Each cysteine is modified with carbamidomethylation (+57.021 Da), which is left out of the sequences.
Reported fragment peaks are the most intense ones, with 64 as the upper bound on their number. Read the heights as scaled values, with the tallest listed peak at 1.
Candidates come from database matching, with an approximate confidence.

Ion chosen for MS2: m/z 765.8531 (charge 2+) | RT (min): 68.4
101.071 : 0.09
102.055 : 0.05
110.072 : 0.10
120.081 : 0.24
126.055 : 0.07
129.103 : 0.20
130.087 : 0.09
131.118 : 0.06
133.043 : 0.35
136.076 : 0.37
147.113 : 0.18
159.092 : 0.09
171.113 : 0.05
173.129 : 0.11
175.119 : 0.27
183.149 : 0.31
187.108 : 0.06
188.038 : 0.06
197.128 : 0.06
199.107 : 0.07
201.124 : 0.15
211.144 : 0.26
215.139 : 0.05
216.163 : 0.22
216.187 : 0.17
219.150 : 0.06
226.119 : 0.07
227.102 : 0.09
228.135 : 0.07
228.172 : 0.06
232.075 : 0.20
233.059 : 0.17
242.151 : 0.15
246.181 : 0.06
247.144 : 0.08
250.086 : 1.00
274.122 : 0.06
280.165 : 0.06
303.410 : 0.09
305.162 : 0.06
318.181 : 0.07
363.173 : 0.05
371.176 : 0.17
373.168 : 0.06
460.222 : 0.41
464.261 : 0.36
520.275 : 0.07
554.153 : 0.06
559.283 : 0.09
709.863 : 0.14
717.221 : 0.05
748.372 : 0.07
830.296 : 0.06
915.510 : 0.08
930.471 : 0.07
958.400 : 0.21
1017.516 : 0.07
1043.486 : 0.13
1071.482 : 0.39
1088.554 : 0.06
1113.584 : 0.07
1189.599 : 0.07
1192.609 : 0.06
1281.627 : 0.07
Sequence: KLYDYCDIPLCA, probability 90%
Mods: only the fixed ones
Calculated mass: 1529.6894 Da
Error: +1.4 ppm
Matched intensity: 39%
Cleavages seen: 5 of 11
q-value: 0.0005
From protein: Plasminogen (Plg, P20918)
Residues: 550-561
Species: Mus musculus
Specificity: one end was not made by the enzyme
Stretches of unproven order: K1-D4, Y5-D7, C11-A12
Fragment annotation: 133.043 -> imm(C(cam)) | 136.076 -> imm(Y) | 232.075 -> y2-H2O | 250.086 -> y2 | 363.173 -> y3 | 371.176 -> int PLC | 460.222 -> y4 | 520.275 -> b4 | 554.153 -> int DYCD | 958.400 -> b7 | 1043.486 -> a8 | 1071.482 -> b8 | 1281.627 -> b10

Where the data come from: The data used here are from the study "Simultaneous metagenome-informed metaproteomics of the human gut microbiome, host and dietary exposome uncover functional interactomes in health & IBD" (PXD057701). Species listed for the study: Homo sapiens and Mus musculus. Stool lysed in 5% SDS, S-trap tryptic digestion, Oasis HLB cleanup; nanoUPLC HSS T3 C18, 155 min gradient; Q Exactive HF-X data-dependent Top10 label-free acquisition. Proteins were subjected to digestion with trypsin. Precursor fragmentation: HCD.